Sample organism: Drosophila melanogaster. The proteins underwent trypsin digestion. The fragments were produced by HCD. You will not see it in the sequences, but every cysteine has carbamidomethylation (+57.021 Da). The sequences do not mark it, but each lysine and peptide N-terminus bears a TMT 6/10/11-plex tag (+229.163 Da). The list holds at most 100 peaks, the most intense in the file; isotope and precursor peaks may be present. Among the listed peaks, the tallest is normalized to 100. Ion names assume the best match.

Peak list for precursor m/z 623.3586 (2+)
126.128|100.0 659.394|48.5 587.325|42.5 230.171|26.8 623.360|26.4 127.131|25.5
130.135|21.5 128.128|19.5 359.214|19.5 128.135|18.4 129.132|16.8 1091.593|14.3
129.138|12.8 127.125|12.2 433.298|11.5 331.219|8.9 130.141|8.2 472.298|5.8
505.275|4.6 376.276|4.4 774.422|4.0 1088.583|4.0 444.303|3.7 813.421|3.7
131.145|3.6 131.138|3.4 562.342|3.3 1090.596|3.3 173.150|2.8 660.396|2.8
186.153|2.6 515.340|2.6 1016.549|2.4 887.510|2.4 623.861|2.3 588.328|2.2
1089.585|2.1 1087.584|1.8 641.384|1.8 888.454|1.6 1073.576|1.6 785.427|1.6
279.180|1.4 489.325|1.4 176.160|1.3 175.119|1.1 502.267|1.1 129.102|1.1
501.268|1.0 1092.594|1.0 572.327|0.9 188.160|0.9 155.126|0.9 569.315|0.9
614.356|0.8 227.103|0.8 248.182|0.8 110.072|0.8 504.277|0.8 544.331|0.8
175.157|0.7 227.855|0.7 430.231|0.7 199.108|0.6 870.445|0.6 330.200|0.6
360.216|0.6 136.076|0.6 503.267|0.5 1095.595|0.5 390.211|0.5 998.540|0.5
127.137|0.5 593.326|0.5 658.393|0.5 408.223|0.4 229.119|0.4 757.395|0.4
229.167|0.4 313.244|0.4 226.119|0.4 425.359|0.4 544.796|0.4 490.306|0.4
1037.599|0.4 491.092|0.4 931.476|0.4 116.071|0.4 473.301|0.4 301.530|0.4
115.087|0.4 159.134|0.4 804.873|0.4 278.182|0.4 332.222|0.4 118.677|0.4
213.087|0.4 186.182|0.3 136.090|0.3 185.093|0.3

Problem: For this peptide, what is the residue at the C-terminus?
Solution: That is lysine (K).

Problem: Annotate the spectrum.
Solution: 376.276: y1+ +K | 433.298: y2+ +G | 562.342: y3+ +E | 659.394: y4+ +P | 330.200: y4++ | 774.422: y5+ +D | 887.510: y6+ +I | 359.214: b1+ +E | 472.298: b2+ +I | 587.325: b3+ +D | 813.421: b5+ +PE | 870.445: b6+ +G | 544.331: y3-H2O+ | 641.384: y4-H2O+ | 757.395: y5-NH3+ | 569.315: b3-H2O+ | 331.219: a1+ | 444.303: a2+ | 785.427: a5+ | 614.356: precursor-H2O++ | 623.360: precursor++ | 185.093: int. DP-CO | 199.108: int. PE-CO | 213.087: int. DP | 227.103: int. PE | 229.119: int. ID | 230.171: tag ion | 126.128: reporter | 127.125: reporter | 127.131: reporter | 127.137: reporter | 128.128: reporter | 128.135: reporter | 129.132: reporter | 129.138: reporter | 130.135: reporter | 130.141: reporter | 131.138: reporter | 131.145: reporter | 332.222: a1+ iso1 | 360.216: b1+ iso1 | 473.301: b2+ iso1 | 588.328: b3+ iso1 | 623.861: precursor++ iso1 | 660.396: y4+ iso1

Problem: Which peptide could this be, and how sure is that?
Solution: EIDPEGK (confidence 99%)

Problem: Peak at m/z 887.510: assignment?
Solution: The ion y6+ accounts for m/z 887.510: the last 6 residues (IDPEGK), charge 1+.

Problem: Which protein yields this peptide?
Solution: Lamin Dm0 (Lam, P08928), residues 477 to 483.

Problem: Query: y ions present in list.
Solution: y1, y2, y3, y4, y5 and y6.